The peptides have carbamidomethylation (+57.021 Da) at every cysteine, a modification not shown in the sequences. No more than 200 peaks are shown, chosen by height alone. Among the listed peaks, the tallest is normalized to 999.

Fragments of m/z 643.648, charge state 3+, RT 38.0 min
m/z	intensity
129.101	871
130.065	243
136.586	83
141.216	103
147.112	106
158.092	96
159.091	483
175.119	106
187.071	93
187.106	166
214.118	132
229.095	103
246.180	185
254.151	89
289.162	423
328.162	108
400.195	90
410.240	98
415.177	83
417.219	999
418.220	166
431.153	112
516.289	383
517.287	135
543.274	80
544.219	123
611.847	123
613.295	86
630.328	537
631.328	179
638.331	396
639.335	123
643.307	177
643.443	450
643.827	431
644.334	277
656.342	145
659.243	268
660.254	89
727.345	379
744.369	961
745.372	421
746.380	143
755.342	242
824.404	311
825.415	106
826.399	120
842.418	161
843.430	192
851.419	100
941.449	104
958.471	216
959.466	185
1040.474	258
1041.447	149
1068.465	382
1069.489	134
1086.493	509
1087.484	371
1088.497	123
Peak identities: y1 at 175.119 | y3 at 289.162 | y4 at 417.219 | y5 at 516.289 | y6 at 630.328 | y7 at 744.369 | y8 at 843.430 | y9 at 958.471 | b2 at 187.071 | b6 at 656.342 | b7 at 842.418 | b9 at 1086.493 | y1-NH3 at 158.092 | y4-NH3 at 400.195 | y6-NH3 at 613.295 | y7-NH3 at 727.345 | y9-NH3 at 941.449 | y10-H2O at 1069.489 | b4-H2O at 410.240 | b5-H2O++ at 254.151 | b6-H2O at 638.331 | b7-H2O at 824.404 | b9-H2O at 1068.465 | internal VN at 214.118 | internal NN at 229.095 | internal VNN at 328.162 | internal PMW at 415.177 | internal WED at 431.153 | internal KPMW at 543.274 | internal PMWE at 544.219 | immonium W at 159.091 | y4 isotope at 418.220 | y6 isotope at 631.328 | b6-H2O isotope at 639.335 | y7 isotope at 745.372 | y7 2nd isotope at 746.380 | y9 isotope at 959.466
Leading candidate: EGIKPMWEDVNNVQGGR
Confidence in the match: 0.99
PTMs: none; Calculated monoisotopic mass: 1927.9210 Da; Explained intensity: 64%; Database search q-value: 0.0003; Source protein: Eukaryotic translation initiation factor 4E-3 (ife-3, O61955); Position in protein: 91-107; Taxon: Caenorhabditis elegans; Order not shown by the fragments: E1-G2, I3-M6

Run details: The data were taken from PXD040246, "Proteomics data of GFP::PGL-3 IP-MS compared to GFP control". The sample originates from Caenorhabditis elegans. Recorded for this sample: material: embryos; treatment: heat stress (26 °C); extract: GFP-Trap immunoprecipitation. Proteins were digested with trypsin. Instrument: Orbitrap Exploris 480, HCD.